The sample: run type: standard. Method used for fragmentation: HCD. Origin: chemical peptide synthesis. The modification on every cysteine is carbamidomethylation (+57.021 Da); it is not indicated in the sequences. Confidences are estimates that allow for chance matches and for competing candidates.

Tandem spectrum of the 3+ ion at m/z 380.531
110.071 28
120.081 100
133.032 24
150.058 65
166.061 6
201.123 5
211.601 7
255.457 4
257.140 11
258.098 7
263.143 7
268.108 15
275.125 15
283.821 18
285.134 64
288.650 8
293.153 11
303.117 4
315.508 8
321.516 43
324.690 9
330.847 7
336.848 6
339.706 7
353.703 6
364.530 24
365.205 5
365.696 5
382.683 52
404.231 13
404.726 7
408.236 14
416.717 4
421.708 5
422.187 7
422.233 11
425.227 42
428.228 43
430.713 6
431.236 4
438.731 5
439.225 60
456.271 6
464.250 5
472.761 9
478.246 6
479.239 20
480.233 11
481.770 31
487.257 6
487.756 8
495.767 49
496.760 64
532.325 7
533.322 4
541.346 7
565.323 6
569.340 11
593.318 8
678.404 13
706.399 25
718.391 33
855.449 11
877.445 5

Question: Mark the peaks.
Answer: [(150.058, "y1"), (263.143, "y2"), (532.325, "y4"), (718.391, "y6"), (855.449, "y7"), (428.228, "y7^2"), (496.760, "y8^2"), (285.134, "b2"), (211.601, "b3^2"), (382.683, "b6^2"), (877.445, "b7"), (439.225, "b7^2"), (495.767, "b8^2"), (487.756, "y8-18^2"), (430.713, "b7-17^2"), (487.257, "b8-17^2"), (257.140, "a2"), (275.125, "internal HH"), (480.233, "internal HGER"), (110.071, "Imm-H"), (120.081, "Imm-F")]

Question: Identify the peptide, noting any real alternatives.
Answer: FHHGERLLM [very strong, 99%]